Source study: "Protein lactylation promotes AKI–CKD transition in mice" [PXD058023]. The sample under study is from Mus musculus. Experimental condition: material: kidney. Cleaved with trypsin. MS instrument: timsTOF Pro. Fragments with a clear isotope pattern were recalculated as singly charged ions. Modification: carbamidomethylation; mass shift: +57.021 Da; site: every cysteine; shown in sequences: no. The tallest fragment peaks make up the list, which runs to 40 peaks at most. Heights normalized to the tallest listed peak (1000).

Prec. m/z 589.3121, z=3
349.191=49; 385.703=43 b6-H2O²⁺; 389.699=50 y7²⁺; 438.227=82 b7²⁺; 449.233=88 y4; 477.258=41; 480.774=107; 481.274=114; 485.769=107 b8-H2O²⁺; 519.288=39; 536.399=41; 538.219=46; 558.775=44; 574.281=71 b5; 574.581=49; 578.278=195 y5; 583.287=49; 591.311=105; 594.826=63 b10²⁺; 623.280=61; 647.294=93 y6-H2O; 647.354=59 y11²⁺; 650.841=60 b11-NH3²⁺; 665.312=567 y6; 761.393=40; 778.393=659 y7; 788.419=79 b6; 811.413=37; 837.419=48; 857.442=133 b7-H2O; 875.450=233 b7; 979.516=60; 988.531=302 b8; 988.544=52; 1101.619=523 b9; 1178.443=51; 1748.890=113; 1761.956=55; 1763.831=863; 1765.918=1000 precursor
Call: KDTQTK(hib)SIISETSNK
P(correct): 0.90
Other candidates: none in contention
Theoretical neutral mass: 1764.9105 Da | Error: +2.2 ppm | Share of listed intensity explained: 68% | Cleavages seen: 8 of 14 | Protein match: Coiled-coil domain-containing protein 90B, mitochondrial (Ccdc90b, Q8C3X2) | Location: 198-212 | Organism: Mus musculus | Neutral mass: 1764.914 Da